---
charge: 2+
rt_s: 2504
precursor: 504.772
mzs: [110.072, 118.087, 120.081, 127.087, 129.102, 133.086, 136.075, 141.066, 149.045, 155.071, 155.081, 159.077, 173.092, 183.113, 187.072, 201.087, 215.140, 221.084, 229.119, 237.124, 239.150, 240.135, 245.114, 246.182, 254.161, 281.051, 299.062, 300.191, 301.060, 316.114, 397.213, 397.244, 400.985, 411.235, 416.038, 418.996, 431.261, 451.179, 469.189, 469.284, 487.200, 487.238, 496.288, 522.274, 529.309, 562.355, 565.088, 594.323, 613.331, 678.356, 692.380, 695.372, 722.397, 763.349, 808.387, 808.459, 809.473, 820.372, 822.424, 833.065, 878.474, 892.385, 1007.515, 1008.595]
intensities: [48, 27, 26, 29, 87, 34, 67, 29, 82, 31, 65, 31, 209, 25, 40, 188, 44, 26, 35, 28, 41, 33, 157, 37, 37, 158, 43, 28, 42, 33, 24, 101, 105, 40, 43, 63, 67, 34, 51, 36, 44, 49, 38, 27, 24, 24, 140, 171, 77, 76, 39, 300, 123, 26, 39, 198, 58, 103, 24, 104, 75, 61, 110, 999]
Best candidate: AEITYGQKV
Estimated confidence: confident, 99%
PTMs: none
Formula: C45H73N11O15
Theoretical neutral mass: 1007.5288 Da
Share of listed intensity explained: 24%
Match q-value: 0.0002
Protein's organism: Homo sapiens
Neutral mass: 1007.529 Da
Order not fixed by the main ion series: A1-E2, G6-Q7
Fragment annotation: 695.372 -> y6, 173.092 -> a2, 808.459 -> y7, 201.087 -> b2, 594.323 -> y5, 136.075 -> Y immonium, 431.261 -> y4, 246.182 -> y2, 118.087 -> y1

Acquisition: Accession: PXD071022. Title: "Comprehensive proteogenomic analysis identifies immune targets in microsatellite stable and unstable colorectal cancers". Source species: Homo sapiens. Recorded for this sample: material: primary tumor tissue (large intestine); clinical group: mucinous adenocarcinoma; extract: HLA class I peptides (W6/32 immunoprecipitation). Measurement was carried out with no protease digestion. The mass spectrometer was Orbitrap Ascend.